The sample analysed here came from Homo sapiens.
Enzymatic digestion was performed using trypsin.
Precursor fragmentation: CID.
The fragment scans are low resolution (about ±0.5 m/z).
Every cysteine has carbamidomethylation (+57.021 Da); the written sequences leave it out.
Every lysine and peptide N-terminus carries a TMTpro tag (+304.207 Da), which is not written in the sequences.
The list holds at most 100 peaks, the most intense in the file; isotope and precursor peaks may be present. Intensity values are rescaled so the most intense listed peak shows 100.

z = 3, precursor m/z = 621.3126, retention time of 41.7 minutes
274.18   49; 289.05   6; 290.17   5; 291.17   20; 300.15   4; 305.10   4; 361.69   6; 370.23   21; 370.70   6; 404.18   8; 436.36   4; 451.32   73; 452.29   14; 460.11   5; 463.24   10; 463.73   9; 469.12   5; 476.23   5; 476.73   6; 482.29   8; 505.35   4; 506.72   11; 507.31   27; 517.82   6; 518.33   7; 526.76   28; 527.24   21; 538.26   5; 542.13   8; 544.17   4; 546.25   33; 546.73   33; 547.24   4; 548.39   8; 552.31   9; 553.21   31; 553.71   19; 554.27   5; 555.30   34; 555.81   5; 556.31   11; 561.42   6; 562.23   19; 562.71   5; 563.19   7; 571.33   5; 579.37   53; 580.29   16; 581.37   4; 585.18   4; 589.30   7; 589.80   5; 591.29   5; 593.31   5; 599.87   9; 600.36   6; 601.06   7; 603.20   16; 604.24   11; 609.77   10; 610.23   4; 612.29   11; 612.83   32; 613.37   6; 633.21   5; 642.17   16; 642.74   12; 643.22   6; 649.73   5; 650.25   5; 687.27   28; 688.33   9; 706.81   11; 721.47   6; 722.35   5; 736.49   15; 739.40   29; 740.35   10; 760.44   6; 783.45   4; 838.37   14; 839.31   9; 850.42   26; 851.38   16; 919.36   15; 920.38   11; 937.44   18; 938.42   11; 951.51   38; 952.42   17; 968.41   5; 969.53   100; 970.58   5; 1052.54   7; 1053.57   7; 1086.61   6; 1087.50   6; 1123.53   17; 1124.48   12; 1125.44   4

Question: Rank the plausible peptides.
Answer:
- ETDAESWCQK, probability 0.99

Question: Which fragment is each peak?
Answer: 451.32 y1, 579.37 y2, 553.21 b7-H2O²⁺, 739.40 y3, 507.31 a2, 850.42 b5, 370.23 y3²⁺, 562.23 b7²⁺ or y6-H2O²⁺, 937.44 b6, 1123.53 b7, 851.38 b5+i, 580.29 y2+i, 452.29 y1+i, 642.74 b8²⁺, 1124.48 b7+i, 506.72 y5²⁺, 938.42 b6+i, 740.35 y3+i, 463.24 y4²⁺, 571.33 y6²⁺, 650.25 b3